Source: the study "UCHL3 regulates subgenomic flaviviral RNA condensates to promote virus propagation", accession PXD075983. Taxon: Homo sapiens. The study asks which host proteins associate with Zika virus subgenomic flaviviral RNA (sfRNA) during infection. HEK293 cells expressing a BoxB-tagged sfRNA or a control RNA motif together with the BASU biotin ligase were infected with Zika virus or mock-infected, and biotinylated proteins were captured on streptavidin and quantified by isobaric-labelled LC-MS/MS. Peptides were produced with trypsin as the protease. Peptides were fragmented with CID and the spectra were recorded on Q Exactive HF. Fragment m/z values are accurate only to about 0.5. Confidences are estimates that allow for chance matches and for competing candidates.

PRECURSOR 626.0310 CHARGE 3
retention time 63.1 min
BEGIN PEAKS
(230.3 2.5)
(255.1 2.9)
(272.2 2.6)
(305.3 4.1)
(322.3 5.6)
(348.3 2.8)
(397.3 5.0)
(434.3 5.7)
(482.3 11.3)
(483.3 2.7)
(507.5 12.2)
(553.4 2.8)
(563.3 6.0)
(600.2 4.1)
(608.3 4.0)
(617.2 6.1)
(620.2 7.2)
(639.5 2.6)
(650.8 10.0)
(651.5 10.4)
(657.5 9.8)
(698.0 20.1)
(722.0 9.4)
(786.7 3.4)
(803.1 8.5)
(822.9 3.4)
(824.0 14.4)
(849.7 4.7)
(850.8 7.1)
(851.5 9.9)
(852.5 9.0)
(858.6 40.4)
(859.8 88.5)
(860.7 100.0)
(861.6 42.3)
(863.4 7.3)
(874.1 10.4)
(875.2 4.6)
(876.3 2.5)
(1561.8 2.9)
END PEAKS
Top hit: [TMTpro]-EENGEVK[TMTpro]PLPR (99%)
Modifications: a TMTpro tag on the N-terminus and a TMTpro tag on K7 | Chemical formula: C70[13C]14H140N18[15N]4O25 | Calculated mass: 1875.0711 Da | Error: +0.0 ppm | Explained intensity: 24% | Bond coverage: 7 of 10 | Precursor neutral mass: 1875.071 Da
Assignments: y2 = 272.2; y4 = 482.3; y6^2+ = 507.5; y8^2+ = 600.2; y9^2+ = 657.5; y10^2+ = 722.0; b1 = 434.3; b2 = 563.3; b5 = 863.4; b7^2+ = 698.0; b9^2+ = 803.1; b10^2+ = 851.5; y2-NH3 = 255.1; precursor-H2O^3+ = 620.2; y4 iso1 = 483.3